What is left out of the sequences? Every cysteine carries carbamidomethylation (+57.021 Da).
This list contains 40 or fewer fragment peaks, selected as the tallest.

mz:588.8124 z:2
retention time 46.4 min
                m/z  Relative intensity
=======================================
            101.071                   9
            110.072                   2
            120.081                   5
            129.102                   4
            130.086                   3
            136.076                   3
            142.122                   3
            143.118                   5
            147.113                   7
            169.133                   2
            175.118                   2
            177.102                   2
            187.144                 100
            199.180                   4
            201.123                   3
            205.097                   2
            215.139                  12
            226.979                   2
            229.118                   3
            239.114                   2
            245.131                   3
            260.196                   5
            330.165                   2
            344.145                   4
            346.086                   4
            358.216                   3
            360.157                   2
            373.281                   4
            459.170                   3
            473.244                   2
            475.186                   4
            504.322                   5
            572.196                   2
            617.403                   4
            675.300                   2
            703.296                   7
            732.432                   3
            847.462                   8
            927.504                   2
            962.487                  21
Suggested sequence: TLDN(+0.98)DIMLIK
Conf.: high
Share of listed intensity explained: 78%; Cleavages seen: 8 of 9; Order taken from the database: T1-L2
Marked peaks:
- y1-H2O, 129.102
- y1-NH3, 130.086
- y1, 147.113
- a2, 187.144
- internal LD-CO, 201.123
- b2, 215.139
- internal LD, 229.118
- internal IM, 245.131
- y2, 260.196
- b3, 330.165
- internal LDN(+0.98), 344.145
- internal DN(+0.98)D, 346.086
- internal IML, 358.216
- internal DIM, 360.157
- y3, 373.281
- internal LDN(+0.98)D, 459.170
- internal DIML, 473.244
- internal N(+0.98)DIM, 475.186
- y4, 504.322
- y5, 617.403
- y6, 732.432
- y7, 847.462
- y8, 962.487

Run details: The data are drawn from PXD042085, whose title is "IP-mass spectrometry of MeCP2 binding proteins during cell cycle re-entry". The origin of the sample is Mus musculus. Conditions of this sample: strain: NIH3T3; material: cells; time: 9 hours. Digestion enzyme: trypsin. Acquisition was done on Q Exactive.